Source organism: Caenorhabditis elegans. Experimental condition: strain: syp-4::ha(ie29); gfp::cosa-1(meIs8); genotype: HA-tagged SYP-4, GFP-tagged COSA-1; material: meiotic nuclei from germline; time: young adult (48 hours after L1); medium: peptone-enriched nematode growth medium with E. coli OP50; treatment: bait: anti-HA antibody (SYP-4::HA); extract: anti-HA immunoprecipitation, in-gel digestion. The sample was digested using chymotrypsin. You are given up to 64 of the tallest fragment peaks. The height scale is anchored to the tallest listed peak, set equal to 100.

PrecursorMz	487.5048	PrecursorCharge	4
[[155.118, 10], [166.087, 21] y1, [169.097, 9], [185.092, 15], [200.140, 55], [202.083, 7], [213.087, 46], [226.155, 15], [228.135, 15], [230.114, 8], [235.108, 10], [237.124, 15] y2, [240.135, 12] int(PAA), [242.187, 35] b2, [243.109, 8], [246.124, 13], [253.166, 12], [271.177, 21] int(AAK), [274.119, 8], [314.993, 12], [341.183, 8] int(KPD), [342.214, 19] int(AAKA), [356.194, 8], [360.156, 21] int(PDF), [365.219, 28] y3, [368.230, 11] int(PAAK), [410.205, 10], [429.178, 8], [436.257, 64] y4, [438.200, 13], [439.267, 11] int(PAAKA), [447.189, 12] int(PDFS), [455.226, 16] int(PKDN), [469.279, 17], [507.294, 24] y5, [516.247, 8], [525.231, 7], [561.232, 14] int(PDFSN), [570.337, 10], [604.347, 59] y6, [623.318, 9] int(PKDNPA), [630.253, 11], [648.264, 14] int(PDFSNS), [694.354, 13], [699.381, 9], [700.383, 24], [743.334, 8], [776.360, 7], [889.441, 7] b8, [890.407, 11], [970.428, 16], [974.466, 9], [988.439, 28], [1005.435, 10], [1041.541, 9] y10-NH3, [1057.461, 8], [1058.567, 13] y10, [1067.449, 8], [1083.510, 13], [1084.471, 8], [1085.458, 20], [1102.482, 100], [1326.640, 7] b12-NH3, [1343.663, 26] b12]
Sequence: LKPDFSNSPKDNPAAKAF
Certainty: 90%
Modifications: none
Formula: C88H135N23O27
Error: +0.2 ppm
Matched intensity: 43%
Backbone bonds with an ion: 8 of 17
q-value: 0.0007
Termini: one end was not made by the enzyme